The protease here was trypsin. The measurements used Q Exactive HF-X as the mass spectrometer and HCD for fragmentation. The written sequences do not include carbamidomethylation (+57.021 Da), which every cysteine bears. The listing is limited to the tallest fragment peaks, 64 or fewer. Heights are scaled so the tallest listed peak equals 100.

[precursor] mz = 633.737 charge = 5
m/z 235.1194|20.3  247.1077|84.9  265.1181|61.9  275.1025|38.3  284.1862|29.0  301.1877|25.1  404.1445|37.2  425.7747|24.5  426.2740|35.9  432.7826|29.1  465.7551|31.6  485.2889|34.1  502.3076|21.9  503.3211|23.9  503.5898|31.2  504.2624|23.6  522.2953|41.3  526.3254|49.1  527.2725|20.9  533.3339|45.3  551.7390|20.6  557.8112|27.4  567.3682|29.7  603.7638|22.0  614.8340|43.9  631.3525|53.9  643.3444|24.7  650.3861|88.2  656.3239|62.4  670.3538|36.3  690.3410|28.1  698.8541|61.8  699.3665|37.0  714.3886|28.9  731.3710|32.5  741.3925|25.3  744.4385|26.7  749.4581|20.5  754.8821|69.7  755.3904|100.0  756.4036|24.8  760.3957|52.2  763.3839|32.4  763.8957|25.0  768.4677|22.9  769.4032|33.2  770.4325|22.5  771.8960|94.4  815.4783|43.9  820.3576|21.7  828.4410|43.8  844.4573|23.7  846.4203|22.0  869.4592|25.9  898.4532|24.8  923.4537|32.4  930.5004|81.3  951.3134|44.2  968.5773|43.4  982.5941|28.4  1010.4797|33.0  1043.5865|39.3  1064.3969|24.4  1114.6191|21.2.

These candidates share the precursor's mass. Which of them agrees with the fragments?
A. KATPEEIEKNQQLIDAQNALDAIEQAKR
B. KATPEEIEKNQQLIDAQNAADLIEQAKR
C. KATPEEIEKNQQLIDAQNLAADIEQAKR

A. In terms of matched b and y ions, the counts are 23 for A, 20 for B and 20 for C.

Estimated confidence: very high
Peak identities:
- 301.19: b3
- 465.76: y8++
- 485.29: y4-NH3
- 502.31: y4
- 522.30: y9++
- 527.27: b5
- 557.81: y10++
- 614.83: y11++
- 631.35: y5
- 656.32: b6
- 670.35: y12-NH3++
- 690.34: b12-NH3++
- 698.85: b12++
- 714.39: y13++
- 744.44: y6
- 755.39: b13++
- 756.40: y20+++
- 763.38: y14-NH3++
- 769.40: b7
- 771.90: y14++
- 815.48: y7
- 828.44: y15++
- 869.46: b15++
- 898.45: b8
- 930.50: y8
- 1043.59: y9
- 1114.62: y10